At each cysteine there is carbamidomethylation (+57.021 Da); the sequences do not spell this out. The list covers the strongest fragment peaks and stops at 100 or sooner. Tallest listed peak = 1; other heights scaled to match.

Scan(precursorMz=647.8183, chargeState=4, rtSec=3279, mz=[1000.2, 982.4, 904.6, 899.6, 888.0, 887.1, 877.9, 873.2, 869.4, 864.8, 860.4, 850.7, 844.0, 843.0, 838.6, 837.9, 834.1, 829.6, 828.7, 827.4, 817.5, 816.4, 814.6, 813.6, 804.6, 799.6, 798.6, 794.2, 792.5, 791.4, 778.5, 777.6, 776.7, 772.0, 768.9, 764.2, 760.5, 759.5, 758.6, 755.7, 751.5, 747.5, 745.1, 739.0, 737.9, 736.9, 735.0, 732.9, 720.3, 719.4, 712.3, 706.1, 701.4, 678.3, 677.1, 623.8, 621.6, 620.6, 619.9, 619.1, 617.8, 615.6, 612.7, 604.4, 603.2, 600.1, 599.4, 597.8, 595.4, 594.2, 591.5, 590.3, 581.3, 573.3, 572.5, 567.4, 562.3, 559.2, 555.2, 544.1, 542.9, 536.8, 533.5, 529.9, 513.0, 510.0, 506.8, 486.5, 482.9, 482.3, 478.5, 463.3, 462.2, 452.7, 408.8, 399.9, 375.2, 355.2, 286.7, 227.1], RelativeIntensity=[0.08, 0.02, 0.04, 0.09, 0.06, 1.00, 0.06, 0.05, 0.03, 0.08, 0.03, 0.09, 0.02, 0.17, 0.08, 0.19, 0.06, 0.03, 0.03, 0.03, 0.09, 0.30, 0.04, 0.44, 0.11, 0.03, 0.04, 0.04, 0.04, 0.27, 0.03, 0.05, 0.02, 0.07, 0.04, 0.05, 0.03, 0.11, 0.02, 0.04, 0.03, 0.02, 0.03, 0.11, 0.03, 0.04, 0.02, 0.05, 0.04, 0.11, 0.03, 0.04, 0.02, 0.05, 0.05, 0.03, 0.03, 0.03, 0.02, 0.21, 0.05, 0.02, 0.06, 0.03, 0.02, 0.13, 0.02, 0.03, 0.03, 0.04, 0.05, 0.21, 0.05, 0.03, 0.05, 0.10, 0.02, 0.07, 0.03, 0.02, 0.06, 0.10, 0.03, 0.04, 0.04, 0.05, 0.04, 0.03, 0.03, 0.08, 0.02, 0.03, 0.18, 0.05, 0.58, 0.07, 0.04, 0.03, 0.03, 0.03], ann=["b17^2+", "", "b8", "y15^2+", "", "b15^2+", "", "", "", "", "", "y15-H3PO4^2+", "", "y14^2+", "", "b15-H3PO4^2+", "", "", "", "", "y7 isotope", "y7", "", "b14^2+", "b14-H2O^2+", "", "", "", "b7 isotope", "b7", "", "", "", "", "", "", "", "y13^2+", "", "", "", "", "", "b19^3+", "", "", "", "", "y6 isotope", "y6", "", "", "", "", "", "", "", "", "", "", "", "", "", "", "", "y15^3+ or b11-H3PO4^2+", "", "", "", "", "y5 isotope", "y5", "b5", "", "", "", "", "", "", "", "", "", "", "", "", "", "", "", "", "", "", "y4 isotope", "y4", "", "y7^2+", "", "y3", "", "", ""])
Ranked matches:
1. LHSQDPLLS(+79.97)PERTAFPEQSLSR, confident
Mods: phosphorylation on S9 | Formula: C109H175N32O39P | Backbone bonds with an ion: 10 of 21 | Measured neutral mass: 2587.244 Da | Order not shown by the fragments: L1-D5, P6-L7, P10-A14, L20-R22

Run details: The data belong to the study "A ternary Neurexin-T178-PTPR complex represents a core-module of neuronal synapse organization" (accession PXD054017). The study covers Mus musculus and Rattus norvegicus. The sample: material: brain membrane fraction; treatment: affinity purification with anti-RTN4R; method: Orbitrap Elite, CID top10. Proteins were subjected to digestion with trypsin. Fragment m/z values are accurate only to about 0.5.